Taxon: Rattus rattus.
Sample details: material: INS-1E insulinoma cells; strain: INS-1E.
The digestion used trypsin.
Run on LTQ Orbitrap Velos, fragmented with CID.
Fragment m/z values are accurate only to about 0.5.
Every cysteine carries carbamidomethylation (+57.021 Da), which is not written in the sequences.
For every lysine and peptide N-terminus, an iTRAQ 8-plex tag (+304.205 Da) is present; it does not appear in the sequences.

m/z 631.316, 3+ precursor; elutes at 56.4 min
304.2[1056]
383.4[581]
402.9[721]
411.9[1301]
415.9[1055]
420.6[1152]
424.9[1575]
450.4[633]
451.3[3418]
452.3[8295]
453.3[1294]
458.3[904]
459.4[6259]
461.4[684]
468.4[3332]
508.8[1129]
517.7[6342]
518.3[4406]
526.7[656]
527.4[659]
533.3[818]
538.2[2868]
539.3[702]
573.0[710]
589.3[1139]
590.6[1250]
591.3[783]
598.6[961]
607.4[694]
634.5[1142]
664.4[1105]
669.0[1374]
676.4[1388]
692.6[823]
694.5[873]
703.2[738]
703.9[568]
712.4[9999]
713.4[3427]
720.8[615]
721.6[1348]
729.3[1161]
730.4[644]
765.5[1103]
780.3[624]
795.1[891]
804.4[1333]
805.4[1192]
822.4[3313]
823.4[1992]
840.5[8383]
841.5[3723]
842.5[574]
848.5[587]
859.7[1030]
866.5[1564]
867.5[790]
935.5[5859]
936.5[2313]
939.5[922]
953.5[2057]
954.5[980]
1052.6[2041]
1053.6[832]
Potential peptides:
* FPDTTSVQSSSFER: secure
Mods: only the fixed ones
Elemental formula: C75[13C]7H126N21[15N]O29
Theoretical neutral mass: 1890.9266 Da
Matched intensity: 65%
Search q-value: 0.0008
Neutral mass: 1890.926 Da
Assignments:
304.2[1056] (y(2))
383.4[581] (unassigned)
402.9[721] (unassigned)
411.9[1301] (y(7)-18(2+))
415.9[1055] (unassigned)
420.6[1152] (y(7)(2+))
424.9[1575] (unassigned)
450.4[633] (unassigned)
451.3[3418] (y(3))
452.3[8295] (b(1))
453.3[1294] (b(1)+i)
458.3[904] (unassigned)
459.4[6259] (unassigned)
461.4[684] (y(8)-18(2+))
468.4[3332] (unassigned)
508.8[1129] (unassigned)
517.7[6342] (b(7)-18(2+))
518.3[4406] (unassigned)
526.7[656] (unassigned)
527.4[659] (unassigned)
533.3[818] (unassigned)
538.2[2868] (y(4))
539.3[702] (y(4)+i)
573.0[710] (unassigned)
589.3[1139] (unassigned)
590.6[1250] (unassigned)
591.3[783] (unassigned)
598.6[961] (unassigned)
607.4[694] (y(5)-18)
634.5[1142] (b(9)(2+))
664.4[1105] (b(3))
669.0[1374] (b(10)-18(2+))
676.4[1388] (unassigned)
692.6[823] (unassigned)
694.5[873] (unassigned)
703.2[738] (unassigned)
703.9[568] (unassigned)
712.4[9999] (y(6))
713.4[3427] (y(6)+i)
720.8[615] (y(13)(2+))
721.6[1348] (b(11)(2+))
729.3[1161] (unassigned)
730.4[644] (unassigned)
765.5[1103] (b(4))
780.3[624] (unassigned)
795.1[891] (b(12)(2+))
804.4[1333] (unassigned)
805.4[1192] (unassigned)
822.4[3313] (unassigned)
823.4[1992] (unassigned)
840.5[8383] (y(7))
841.5[3723] (y(7)+i)
842.5[574] (unassigned)
848.5[587] (b(5)-18)
859.7[1030] (b(13)(2+))
866.5[1564] (b(5))
867.5[790] (b(5)+i)
935.5[5859] (b(6)-18)
936.5[2313] (b(6)-18+i)
939.5[922] (y(8))
953.5[2057] (b(6))
954.5[980] (b(6)+i)
1052.6[2041] (b(7))
1053.6[832] (b(7)+i)